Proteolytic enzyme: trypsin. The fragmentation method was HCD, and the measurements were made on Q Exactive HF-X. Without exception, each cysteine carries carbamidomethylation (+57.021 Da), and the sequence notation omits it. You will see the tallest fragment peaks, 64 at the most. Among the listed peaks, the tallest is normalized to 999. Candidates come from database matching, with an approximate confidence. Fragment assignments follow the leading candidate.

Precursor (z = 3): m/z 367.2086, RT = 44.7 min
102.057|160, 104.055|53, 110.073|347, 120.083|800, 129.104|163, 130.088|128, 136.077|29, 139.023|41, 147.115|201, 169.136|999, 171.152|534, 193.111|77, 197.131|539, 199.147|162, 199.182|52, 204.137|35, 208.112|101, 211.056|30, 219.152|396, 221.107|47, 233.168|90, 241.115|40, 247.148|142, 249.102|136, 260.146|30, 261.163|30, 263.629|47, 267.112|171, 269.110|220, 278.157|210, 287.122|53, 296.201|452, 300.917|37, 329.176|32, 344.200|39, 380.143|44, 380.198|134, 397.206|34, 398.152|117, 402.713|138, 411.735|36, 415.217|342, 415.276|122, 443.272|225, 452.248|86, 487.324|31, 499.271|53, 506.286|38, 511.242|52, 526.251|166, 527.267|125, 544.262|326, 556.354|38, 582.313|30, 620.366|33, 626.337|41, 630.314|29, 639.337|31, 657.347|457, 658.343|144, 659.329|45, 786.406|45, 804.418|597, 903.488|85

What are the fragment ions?
E immonium (102.057), M immonium (104.055), H immonium (110.073), F immonium (120.083), y1-H2O (129.104), y1-NH3 (130.088), y1 (147.115), a2 (169.136), internal VV-CO (171.152), b2 (197.131), internal VV (199.147), y3++ (208.112), internal VF-CO (219.152), internal FL-CO (233.168), internal HM-CO (241.115), internal VF (247.148), internal EH-H2O (249.102), y2-H2O (260.146), internal FL (261.163), y4-H2O++ (263.629), internal EH (267.112), internal HM (269.110), y2 (278.157), b3 (296.201), y5++ (329.176), internal EHM-H2O (380.143), internal LEH (380.198), y3-H2O (397.206), internal EHM (398.152), y6++ (402.713), b7++ (411.735), y3 (415.217), a4 (415.276), b4 (443.272), y7++ (452.248), internal LEHM (511.242), y4-H2O (526.251), internal FLEH (527.267), y4 (544.262), b5 (556.354), y5-H2O (639.337), y5 (657.347), y6-H2O (786.406), y6 (804.418), y7 (903.488)

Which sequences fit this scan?
#1 PVVFLEHMK: very high

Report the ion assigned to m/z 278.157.
The ion y2 accounts for m/z 278.157: the last 2 residues (MK), charge 1+.

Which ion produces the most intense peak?
The ion a2 gives the peak at m/z 169.136; it corresponds to the first 2 residues (PV), charge 1+, minus CO.

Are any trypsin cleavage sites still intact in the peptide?
It has none.

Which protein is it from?
Alpha-ketoacid dehydrogenase subunit beta (CKN69_11245, A0A2R8A1G3, Carnobacterium divergens), residues 167 to 175; number of other genes with the same peptide: 2.